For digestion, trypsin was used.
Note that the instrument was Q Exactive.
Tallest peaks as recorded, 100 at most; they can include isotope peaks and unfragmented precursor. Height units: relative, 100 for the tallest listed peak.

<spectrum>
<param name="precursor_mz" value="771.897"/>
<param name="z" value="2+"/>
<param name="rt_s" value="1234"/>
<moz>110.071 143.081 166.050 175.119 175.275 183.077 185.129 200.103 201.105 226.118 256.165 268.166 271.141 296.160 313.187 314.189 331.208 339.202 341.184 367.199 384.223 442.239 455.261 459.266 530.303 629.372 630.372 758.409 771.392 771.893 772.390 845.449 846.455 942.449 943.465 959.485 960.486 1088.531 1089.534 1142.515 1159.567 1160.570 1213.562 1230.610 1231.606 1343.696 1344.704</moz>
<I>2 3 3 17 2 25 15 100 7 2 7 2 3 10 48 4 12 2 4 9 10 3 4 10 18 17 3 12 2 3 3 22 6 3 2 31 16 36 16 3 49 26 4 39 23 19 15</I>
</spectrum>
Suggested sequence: AQLAAENSEVAQGVR 99%
Chemical formula: C63H107N21O24
Observed mass: 1541.779 Da
Annotated peaks: 175.119 y1 | 331.208 y3 | 459.266 y4 | 530.303 y5 | 629.372 y6 | 758.409 y7 | 845.449 y8 | 959.485 y9 | 1088.531 y10 | 1159.567 y11 | 1230.610 y12 | 1343.696 y13 | 200.103 b2 | 313.187 b3 | 384.223 b4 | 455.261 b5 | 442.239 y4-NH3 | 183.077 b2-NH3 | 296.160 b3-NH3 | 367.199 b4-NH3 | 771.893 prec++ | 143.081 int(AA) | 185.129 int(LA) | 256.165 int(LAA) | 201.105 b2 iso1 | 314.189 b3 iso1 | 630.372 y6 iso1 | 772.390 prec++ iso1 | 846.455 y8 iso1 | 960.486 y9 iso1 | 1089.534 y10 iso1 | 1160.570 y11 iso1 | 1231.606 y12 iso1 | 1344.704 y13 iso1